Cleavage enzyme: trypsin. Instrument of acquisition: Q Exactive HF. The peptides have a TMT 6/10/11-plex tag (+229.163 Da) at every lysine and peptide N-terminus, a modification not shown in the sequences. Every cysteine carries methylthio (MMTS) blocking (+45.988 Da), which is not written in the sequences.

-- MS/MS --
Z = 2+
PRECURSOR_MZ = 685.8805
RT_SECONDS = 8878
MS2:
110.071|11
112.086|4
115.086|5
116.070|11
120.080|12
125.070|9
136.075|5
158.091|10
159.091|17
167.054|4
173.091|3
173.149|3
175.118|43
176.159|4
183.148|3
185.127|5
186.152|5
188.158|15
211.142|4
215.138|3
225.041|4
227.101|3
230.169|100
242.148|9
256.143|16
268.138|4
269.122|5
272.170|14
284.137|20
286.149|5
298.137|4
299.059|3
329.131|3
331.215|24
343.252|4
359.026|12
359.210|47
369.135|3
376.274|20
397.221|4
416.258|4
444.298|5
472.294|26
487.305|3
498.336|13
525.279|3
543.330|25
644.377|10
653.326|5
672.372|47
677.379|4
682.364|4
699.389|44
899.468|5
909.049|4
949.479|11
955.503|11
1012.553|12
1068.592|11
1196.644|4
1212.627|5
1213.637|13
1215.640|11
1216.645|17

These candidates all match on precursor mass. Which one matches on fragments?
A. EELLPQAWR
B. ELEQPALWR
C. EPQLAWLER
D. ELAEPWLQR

Final answer: D, ELAEPWLQR.

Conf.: 0.99
Fragment matches: {"whole tag": 230.169, "b(4)": 672.372, "b(1)": 359.210, "y(5)": 699.389, "y(1)": 175.118, "b(2)": 472.294, "b(3)": 543.330, "a(1)": 331.215, "internal-PW": 284.137, "imm. W": 159.091, "internal-PW-CO": 256.143, "y(8)": 1012.553, "b(7)": 1068.592, "b(6)": 955.503, "y(1)-NH3": 158.091, "a(4)": 644.377, "internal-LQ": 242.148, "y(2)-NH3": 286.149, "y(7)": 899.468, "internal-LA": 185.127, "a(2)": 444.298, "internal-PWL": 397.221, "imm. R-NH3": 112.086, "b(8)": 1196.644, "y(3)": 416.258, "y(5)-NH3": 682.364, "internal-AEP": 298.137, "internal-PWLQ": 525.279, "internal-EP": 227.101}